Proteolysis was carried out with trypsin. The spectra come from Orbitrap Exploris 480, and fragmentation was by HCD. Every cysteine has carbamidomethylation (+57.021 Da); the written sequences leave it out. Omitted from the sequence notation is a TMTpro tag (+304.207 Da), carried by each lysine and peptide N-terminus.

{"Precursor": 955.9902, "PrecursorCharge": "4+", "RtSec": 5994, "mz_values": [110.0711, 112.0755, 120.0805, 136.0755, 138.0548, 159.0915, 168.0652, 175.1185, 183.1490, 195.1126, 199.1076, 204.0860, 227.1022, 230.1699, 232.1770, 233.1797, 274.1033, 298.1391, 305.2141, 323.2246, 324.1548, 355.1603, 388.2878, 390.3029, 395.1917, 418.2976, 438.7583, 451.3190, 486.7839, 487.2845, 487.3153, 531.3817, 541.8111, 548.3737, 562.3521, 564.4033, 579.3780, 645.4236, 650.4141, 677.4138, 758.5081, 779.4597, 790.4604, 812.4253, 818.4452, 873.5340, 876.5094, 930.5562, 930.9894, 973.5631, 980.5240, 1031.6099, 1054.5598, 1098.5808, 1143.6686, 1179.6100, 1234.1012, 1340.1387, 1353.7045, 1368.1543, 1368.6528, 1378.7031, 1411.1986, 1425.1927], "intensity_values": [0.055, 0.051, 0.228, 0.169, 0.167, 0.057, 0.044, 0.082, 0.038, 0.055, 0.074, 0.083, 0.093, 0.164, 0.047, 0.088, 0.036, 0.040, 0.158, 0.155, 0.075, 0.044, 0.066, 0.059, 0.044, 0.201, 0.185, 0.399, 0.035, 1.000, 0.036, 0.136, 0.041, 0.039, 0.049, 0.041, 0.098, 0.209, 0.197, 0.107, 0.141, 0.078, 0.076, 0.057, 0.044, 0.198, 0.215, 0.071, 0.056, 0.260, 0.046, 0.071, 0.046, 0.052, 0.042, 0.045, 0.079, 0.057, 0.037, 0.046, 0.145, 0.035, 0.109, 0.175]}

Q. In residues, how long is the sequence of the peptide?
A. The peptide is 29 residues long.

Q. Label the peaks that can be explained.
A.
Imm-F: 120.0805
Imm-Y: 136.0755
internal PP: 195.1126
internal PE-CO: 199.1076
internal PE: 227.1022
internal DGT: 274.1033
internal PEA: 298.1391
cleaved tag: 305.2141
internal PPE: 324.1548
a1: 390.3029
internal PPEA: 395.1917
b1: 418.2976
y5^2+: 438.7583
y1: 451.3190
y6^2+: 487.2845
b2: 531.3817
y2-NH3: 562.3521
y2: 579.3780
b3: 645.4236
y3: 650.4141
b4: 758.5081
y4: 779.4597
b5: 873.5340
y5: 876.5094
b6: 930.5562
y14^2+: 930.9894
y6: 973.5631
y15^2+: 980.5240
b7: 1031.6099
y8: 1143.6686
b22^2+: 1368.1543
b22^2+ iso1: 1368.6528

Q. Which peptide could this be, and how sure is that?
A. LLNLDGTCADSYSFVFSRDPN[+0.9840]GLPPEAQK (confidence 85%)

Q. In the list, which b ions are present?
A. b1, b2, b3, b4, b5, b6, b7 and b22.

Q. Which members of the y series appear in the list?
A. y1, y2, y3, y4, y5, y6, y8, y14 and y15.